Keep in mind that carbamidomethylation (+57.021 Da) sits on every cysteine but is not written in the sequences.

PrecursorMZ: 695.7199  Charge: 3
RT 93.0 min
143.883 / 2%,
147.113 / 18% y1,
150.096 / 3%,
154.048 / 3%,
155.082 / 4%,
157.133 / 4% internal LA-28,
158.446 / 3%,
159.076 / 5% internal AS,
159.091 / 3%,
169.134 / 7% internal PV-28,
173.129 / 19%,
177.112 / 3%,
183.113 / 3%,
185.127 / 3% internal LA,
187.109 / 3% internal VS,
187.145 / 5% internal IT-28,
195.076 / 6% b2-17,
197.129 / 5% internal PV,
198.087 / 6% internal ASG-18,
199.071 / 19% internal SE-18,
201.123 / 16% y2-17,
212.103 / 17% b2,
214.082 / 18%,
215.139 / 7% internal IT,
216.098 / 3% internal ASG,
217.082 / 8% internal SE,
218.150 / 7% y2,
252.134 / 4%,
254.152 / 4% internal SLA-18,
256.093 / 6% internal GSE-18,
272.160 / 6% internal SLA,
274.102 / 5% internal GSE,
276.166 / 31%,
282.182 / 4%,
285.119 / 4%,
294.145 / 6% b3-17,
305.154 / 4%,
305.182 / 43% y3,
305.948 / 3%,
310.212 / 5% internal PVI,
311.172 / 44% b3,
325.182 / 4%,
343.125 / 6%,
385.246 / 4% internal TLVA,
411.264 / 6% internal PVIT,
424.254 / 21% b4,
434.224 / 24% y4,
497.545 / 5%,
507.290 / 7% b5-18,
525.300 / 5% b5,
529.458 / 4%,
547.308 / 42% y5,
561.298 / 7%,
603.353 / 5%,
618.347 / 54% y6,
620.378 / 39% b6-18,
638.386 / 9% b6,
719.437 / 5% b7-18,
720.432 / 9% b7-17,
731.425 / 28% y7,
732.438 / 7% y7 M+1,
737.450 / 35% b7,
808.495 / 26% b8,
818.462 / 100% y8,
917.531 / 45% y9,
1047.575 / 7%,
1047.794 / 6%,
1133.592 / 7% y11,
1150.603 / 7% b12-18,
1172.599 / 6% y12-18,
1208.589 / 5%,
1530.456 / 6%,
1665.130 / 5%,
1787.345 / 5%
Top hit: NPVITLVASGSEVSLALESAK
Chance of being right: 99%
Modifications: none | Elemental formula: C91H157N23O32 | Precursor error: +0.7 ppm | Explained intensity: 81% | Bonds covered: 17 of 20 | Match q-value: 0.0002 | Stretches of unproven order: N1-P2, S9-G10, S11-E12

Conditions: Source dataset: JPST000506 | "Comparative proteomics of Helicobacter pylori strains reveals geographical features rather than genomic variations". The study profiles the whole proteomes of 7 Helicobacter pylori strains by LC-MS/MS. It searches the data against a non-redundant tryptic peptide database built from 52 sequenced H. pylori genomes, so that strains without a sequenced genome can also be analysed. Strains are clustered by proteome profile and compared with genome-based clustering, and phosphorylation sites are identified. Proteins were subjected to digestion with trypsin.